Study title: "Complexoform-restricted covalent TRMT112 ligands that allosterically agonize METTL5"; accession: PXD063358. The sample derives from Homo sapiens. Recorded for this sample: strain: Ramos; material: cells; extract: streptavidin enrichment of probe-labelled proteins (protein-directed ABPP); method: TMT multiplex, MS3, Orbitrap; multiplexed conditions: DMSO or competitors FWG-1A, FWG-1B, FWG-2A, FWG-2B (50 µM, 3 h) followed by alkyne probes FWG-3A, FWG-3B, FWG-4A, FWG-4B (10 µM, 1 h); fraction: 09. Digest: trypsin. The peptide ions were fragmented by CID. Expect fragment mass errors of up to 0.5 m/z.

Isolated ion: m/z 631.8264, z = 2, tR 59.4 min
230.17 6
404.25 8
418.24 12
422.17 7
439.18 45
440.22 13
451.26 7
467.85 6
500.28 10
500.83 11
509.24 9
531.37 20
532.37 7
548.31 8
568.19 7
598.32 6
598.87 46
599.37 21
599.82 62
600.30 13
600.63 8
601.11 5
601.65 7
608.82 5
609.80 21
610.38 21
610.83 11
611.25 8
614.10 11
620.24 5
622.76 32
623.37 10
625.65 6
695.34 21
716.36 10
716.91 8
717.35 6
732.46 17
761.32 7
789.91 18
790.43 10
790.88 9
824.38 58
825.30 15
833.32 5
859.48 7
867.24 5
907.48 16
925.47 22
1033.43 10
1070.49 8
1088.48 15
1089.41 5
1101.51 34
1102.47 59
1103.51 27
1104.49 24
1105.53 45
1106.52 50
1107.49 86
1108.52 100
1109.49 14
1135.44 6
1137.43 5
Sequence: (tmtpro)-GFWETYR
Confidence in the match: near certain, 99%
Modifications: a TMTpro tag on the N-terminus
Elemental formula: C54[13C]7H84N12[15N]2O15
Mass error: -2.7 ppm
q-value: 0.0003
From protein: LIM domain kinase 1 (LIMK1, P53667)
Location: 627-633
Taxon: Homo sapiens
Neutral mass: 1261.638 Da
Residues the ladder does not order: none
Fragment ions: 422.17 is y3-17 | 439.18 is y3 | 440.22 is y3 13C | 451.26 is y6^2 | 509.24 is b2 | 568.19 is y4 | 622.76 is precursor-18^2 | 695.34 is b3 | 824.38 is b4 | 825.30 is b4 13C | 907.48 is b5-18 | 925.47 is b5 | 1070.49 is b6-18 | 1088.48 is b6 | 1089.41 is b6 13C